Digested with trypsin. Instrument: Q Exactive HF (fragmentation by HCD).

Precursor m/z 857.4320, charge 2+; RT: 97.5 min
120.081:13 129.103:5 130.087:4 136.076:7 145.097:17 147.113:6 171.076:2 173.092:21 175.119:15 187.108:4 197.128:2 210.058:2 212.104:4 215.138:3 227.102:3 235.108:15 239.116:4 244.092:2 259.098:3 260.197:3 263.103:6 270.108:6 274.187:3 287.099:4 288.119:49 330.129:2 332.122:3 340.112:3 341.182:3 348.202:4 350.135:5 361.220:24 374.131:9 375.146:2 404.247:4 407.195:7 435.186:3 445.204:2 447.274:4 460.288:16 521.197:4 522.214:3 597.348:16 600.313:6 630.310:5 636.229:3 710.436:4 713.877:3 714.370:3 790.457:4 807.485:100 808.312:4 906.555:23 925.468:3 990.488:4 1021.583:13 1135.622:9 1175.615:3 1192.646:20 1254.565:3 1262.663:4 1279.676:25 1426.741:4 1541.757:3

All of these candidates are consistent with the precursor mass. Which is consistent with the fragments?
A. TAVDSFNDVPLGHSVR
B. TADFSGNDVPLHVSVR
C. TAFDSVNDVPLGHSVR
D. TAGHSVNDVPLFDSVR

Option B. Matched b and y ion counts: 5 for A, 20 for B, 9 for C and 5 for D.

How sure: almost certain
Fragment ions:
807.49,y7
288.12,b3
1279.68,y12
361.22,y3
906.56,y8
173.09,b2
1192.65,y11
145.10,a2
460.29,y4
597.35,y5
235.11,int(FS)
175.12,y1
1021.58,y9
120.08,immonium F
374.13,int(SGND)
1135.62,y10
407.20,a4
263.10,int(DF)
270.11,b3-H2O
350.14,int(DFS)
808.31,b8
1426.74,y13
447.27,int(VPLH)
710.44,y6
287.10,int(GND)
790.46,y7-NH3
348.20,int(PLH)
187.11,int(VS)
435.19,b4
274.19,y2
1175.62,y11-NH3
1254.57,b12
713.88,y13++
332.12,int(DFS-H2O)
522.21,b5
197.13,int(VP)